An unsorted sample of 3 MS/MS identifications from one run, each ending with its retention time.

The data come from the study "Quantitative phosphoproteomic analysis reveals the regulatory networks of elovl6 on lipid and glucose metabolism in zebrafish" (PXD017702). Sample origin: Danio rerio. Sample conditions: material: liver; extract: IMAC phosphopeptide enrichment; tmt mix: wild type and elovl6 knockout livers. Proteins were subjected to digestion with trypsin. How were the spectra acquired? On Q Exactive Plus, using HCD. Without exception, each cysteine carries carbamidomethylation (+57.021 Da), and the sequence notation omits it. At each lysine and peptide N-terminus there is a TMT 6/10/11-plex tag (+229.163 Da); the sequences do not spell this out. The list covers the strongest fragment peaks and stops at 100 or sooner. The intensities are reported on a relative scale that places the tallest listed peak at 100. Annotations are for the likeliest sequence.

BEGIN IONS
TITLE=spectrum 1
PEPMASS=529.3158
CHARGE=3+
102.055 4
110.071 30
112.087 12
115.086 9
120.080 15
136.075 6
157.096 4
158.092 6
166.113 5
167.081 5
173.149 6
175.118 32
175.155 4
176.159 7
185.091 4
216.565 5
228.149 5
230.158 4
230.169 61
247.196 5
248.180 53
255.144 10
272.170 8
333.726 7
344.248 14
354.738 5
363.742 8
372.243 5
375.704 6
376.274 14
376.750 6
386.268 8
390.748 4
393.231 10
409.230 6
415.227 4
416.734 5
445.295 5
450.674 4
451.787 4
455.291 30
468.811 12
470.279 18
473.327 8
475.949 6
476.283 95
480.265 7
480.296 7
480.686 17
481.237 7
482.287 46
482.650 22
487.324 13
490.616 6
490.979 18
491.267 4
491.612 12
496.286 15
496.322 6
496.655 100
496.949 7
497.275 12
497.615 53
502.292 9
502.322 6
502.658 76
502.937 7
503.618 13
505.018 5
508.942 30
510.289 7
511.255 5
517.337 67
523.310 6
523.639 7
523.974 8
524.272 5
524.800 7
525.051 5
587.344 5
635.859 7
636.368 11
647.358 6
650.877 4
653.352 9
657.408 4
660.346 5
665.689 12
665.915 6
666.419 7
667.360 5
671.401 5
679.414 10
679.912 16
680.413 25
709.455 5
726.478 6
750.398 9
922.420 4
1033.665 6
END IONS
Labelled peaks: 175.118 y1, 726.478 y4, 363.742 y4^2, 468.811 y6^2, 1033.665 y7, 517.337 y7^2, 386.268 b1, 158.092 y1-NH3, 709.455 y4-NH3, 455.291 b2-H3PO4, 228.149 b2-H3PO4^2, 496.655 prec-H3PO4^3, 523.310 prec-H2O^3, 523.639 prec-NH3^3, 112.087 imm(R-NH3), 230.169 tag ion, 523.974 prec-NH3^3 isotope
Likeliest peptide: RS(+79.97)PPIPPKR
Match probability: 90%
Competing matches: RS(+79.97)PPIPKPR (5%)
RT: 20.4 min

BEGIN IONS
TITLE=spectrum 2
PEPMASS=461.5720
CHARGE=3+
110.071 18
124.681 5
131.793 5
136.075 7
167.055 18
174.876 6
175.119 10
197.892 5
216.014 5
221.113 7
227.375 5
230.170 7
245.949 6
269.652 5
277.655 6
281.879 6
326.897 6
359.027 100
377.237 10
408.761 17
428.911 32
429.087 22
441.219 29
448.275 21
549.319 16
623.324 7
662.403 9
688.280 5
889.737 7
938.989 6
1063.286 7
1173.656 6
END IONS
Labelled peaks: 175.119 y1, 441.219 y3, 221.113 y3^2, 277.655 y4^2, 377.237 b1, 448.275 b2, 549.319 b3, 662.403 b4, 623.324 y5-H3PO4, 428.911 prec-H3PO4^3, 110.071 imm(H), 230.170 tag ion
Likeliest peptide: FATLS(+79.97)LHER
Match probability: 99%
Competing matches: none close
RT: 34.4 min

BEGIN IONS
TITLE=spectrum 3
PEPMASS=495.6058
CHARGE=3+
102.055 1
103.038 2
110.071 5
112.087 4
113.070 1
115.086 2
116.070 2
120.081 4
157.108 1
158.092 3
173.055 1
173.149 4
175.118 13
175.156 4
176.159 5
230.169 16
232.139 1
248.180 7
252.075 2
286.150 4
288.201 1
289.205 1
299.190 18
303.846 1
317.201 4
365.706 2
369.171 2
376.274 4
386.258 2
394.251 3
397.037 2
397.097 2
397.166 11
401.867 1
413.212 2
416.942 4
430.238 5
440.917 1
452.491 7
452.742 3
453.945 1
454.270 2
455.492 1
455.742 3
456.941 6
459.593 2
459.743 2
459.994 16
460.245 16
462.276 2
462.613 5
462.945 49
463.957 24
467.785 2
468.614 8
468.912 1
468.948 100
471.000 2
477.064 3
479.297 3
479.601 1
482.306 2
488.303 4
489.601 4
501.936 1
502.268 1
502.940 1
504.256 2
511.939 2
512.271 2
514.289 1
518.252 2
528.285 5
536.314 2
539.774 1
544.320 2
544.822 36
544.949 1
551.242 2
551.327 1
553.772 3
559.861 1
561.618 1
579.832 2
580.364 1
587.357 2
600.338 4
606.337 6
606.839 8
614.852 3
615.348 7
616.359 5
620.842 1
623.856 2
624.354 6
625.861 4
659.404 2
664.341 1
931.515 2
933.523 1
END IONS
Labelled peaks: 175.118 y1, 232.139 y2, 430.238 y4, 394.251 y5^2, 467.785 y6^2, 544.822 y8^2, 397.166 b1, 551.242 b3, 528.285 b5^2, 157.108 y1-H2O, 158.092 y1-NH3, 413.212 y4-NH3, 536.314 y8-NH3^2, 479.297 b5-H3PO4^2, 369.171 a1, 462.945 prec-H3PO4^3, 489.601 prec-H2O^3, 659.404 int(PGFK), 112.087 imm(R-NH3), 120.081 imm(F), 230.169 tag ion
Likeliest peptide: S(+79.97)PGFKPTGR
Match probability: 99%
Competing matches: none close
RT: 23.0 min